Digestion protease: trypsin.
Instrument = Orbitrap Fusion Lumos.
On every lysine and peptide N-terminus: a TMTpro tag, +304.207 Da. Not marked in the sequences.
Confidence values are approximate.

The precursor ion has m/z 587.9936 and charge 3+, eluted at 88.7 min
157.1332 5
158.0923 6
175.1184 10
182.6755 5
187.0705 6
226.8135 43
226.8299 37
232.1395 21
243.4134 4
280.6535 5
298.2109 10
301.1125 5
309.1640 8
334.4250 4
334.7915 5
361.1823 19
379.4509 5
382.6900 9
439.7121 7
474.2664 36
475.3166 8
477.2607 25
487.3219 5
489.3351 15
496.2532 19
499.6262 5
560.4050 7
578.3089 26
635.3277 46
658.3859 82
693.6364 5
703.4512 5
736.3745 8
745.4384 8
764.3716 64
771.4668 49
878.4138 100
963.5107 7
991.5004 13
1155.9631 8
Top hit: GN[+0.9840]TGENLLALLEGR
Chance of being right: 0.98
Modifications: deamidation on N2
Calculated mass: 1760.9593 Da
Intensity explained: 70%
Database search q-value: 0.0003
Neutral mass: 1760.959 Da
Residues the ladder does not order: G1-N2, A9-L10
Labelled peaks: [(158.0923, "y1-NH3"), (175.1184, "y1"), (187.0705, "int(GE)"), (232.1395, "y2"), (298.2109, "int(LLA)"), (301.1125, "int(GEN)"), (361.1823, "y3"), (474.2664, "y4"), (477.2607, "b2"), (578.3089, "b3"), (635.3277, "b4"), (658.3859, "y6"), (736.3745, "a5"), (764.3716, "b5"), (771.4668, "y7"), (878.4138, "b6"), (991.5004, "b7")]